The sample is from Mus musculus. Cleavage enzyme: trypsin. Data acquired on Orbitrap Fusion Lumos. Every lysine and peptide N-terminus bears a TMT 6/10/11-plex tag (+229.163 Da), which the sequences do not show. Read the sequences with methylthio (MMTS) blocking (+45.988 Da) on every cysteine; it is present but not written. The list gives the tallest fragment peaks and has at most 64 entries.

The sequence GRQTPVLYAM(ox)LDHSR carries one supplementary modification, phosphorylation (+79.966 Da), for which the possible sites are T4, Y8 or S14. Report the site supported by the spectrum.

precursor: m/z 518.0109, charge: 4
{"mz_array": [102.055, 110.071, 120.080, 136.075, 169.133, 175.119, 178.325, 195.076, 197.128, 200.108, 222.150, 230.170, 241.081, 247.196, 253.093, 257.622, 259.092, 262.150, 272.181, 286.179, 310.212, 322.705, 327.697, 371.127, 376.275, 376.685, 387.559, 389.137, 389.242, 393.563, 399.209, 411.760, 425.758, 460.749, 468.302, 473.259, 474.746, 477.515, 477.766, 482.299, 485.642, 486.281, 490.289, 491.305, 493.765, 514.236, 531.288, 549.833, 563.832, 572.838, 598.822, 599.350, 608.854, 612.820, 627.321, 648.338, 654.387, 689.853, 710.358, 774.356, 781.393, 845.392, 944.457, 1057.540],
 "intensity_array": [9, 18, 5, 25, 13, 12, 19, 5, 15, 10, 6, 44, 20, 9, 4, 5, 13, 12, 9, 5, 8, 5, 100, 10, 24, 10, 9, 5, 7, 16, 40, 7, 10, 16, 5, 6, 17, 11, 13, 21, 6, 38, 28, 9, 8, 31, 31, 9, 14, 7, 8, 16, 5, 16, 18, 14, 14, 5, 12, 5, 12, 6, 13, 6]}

The fragment evidence, b(4)++ at 376.685, b(6)++ at 474.746 and b(7)++ at 531.288, agrees with T4 but not with Y8. Fits T4, not S14: y(3)+ at 399.209, y(4)+ at 514.236 and b(7)++ at 531.288. Result: site T4, GRQT(ph)PVLYAM(ox)LDHSR.

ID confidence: confident
Peaks accounted for: [(110.07, "Imm-H"), (136.08, "Imm-Y"), (169.13, "int(PV-CO)"), (175.12, "y(1)+"), (197.13, "int(PV)"), (200.11, "y(3)++"), (222.15, "b(2)++"), (230.17, "tag ion"), (253.09, "int(DH)"), (257.62, "y(4)++"), (262.15, "y(2)+"), (286.18, "b(3)++"), (310.21, "int(PVL)"), (327.70, "b(4)-H3PO4++"), (376.69, "b(4)++"), (399.21, "y(3)+"), (425.76, "b(6)-H3PO4++"), (474.75, "b(6)++"), (482.30, "b(7)-H3PO4++"), (514.24, "y(4)+"), (531.29, "b(7)++"), (563.83, "b(8)-H3PO4++"), (599.35, "b(9)-H3PO4++"), (612.82, "b(8)++"), (627.32, "y(5)+"), (648.34, "b(9)++"), (654.39, "b(4)-H3PO4+"), (710.36, "y(6)-CH4SO+"), (774.36, "y(6)+"), (781.39, "y(7)-CH4SO+"), (845.39, "y(7)+"), (944.46, "y(8)-CH4SO+"), (1057.54, "y(9)-CH4SO+")]